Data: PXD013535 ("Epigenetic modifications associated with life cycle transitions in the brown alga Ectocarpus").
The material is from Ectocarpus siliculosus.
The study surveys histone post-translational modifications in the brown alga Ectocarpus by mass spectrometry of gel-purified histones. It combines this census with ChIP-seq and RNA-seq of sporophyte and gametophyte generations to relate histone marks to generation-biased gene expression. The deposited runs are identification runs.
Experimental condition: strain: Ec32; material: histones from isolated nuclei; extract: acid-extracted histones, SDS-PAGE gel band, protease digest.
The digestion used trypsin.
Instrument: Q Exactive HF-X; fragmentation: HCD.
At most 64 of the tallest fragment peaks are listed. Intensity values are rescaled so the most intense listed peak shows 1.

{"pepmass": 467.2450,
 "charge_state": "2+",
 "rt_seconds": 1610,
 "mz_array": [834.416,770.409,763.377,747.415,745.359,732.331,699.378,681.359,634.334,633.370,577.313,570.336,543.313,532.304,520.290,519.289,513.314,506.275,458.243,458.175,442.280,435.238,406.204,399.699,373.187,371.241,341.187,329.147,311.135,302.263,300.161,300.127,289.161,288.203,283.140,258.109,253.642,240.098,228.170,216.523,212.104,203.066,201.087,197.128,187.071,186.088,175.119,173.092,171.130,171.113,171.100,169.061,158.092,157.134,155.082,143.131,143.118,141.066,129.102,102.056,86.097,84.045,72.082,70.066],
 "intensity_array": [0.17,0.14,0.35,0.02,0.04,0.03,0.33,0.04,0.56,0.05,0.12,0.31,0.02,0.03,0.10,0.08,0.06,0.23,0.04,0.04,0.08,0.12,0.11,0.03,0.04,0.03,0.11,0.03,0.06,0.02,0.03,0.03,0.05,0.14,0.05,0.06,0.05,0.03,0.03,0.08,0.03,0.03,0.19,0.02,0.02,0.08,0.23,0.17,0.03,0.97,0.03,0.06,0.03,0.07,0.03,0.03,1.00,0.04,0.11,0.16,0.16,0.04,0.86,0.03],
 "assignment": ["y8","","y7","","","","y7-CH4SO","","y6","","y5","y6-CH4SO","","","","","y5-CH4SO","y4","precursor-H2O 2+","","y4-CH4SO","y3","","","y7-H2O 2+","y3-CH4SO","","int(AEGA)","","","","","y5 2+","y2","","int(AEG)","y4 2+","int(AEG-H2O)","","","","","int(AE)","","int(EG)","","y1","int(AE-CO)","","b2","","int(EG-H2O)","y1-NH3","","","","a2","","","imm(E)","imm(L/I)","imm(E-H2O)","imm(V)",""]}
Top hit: VAEGAAM(+15.99)LR
Posterior probability: 0.99
Precursor mass error: +0.5 ppm
Share of listed intensity explained: 80%
Backbone bonds with an ion: 8 of 8
Source protein: pyridoxal 5'-phosphate synthase (glutamine hydrolyzing) (Esi_0185_0038, D7FP46)
Observed mass: 932.475 Da
Order not fixed by the main ion series: none